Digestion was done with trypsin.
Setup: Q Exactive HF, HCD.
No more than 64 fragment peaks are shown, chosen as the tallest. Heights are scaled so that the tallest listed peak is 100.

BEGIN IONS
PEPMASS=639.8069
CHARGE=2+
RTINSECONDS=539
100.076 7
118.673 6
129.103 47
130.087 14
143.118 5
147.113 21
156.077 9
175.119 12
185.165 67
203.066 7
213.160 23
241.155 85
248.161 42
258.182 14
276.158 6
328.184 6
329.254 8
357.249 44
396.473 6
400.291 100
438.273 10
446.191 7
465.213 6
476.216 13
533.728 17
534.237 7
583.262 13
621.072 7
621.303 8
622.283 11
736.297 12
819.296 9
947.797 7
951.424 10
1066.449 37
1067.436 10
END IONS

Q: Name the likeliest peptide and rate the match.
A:
1) LVDSKDEEDTK - 0.99

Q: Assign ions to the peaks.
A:
129.10 y1-H2O
130.09 y1-NH3
147.11 y1
185.17 a2
213.16 b2
248.16 y2
328.18 b3
476.22 y8^2
533.73 y9^2
583.26 y10^2
736.30 y6
951.42 y8
1066.45 y9

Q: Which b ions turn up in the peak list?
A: b2 and b3.

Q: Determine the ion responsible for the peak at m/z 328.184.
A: It is b3 at m/z 328.184: the first 3 residues (LVD), charge 1+.

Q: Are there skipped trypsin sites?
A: 1 missed, following K5.

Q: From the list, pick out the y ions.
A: y1, y2, y6, y8, y9 and y10.